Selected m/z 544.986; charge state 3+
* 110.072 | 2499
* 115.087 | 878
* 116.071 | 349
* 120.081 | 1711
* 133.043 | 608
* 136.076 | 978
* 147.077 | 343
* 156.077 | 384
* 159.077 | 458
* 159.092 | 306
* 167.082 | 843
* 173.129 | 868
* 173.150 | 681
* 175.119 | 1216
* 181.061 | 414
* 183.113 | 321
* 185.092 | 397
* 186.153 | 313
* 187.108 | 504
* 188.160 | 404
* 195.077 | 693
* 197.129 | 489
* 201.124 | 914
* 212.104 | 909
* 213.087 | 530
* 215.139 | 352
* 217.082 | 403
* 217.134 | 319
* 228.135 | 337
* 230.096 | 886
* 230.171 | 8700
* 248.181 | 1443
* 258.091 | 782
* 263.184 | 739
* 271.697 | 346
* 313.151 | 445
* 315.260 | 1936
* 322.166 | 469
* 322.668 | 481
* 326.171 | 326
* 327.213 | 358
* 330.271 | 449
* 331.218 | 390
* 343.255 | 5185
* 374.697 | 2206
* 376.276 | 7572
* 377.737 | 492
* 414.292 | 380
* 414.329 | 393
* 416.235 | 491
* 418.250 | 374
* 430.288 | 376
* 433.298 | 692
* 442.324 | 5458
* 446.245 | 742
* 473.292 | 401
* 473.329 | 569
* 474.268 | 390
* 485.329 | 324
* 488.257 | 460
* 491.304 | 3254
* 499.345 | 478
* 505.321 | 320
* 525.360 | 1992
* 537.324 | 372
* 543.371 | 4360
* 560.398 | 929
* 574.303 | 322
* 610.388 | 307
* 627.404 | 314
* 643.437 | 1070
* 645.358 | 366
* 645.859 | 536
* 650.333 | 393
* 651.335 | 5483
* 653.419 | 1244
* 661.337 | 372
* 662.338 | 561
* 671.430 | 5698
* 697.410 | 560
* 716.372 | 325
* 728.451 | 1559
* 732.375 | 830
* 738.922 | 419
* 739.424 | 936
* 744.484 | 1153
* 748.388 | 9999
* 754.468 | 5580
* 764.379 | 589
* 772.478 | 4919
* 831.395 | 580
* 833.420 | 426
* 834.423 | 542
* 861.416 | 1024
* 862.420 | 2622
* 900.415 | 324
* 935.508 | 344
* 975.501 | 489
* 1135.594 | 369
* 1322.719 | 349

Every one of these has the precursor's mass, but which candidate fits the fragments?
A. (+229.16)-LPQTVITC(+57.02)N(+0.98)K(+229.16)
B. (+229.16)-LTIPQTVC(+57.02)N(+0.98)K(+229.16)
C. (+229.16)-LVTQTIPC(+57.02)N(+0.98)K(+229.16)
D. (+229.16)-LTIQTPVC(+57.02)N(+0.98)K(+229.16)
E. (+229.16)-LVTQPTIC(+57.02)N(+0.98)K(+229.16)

Answer: C
How many b and y ions does each candidate match? 6 for A, 6 for B, 11 for C, 6 for D and 9 for E.

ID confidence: high, 99%
Peak identities: 376.276 y1 | 491.304 y2 | 651.335 y3 | 326.171 y3²⁺ | 748.388 y4 | 374.697 y4²⁺ | 343.255 b1 | 442.324 b2 | 543.371 b3 | 671.430 b4 | 772.478 b5 | 473.292 y2-H2O | 525.360 b3-H2O | 653.419 b4-H2O | 754.468 b5-H2O | 315.260 a1 | 414.329 a2 | 643.437 a4 | 744.484 a5 | 173.129 int VT-CO | 183.113 int VT-H2O | 197.129 int TI-H2O | 201.124 int VT | 215.139 int TI | 230.096 int PC(+57.02)-CO | 258.091 int PC(+57.02) | 133.043 immonium C(cam) | 230.171 tag ion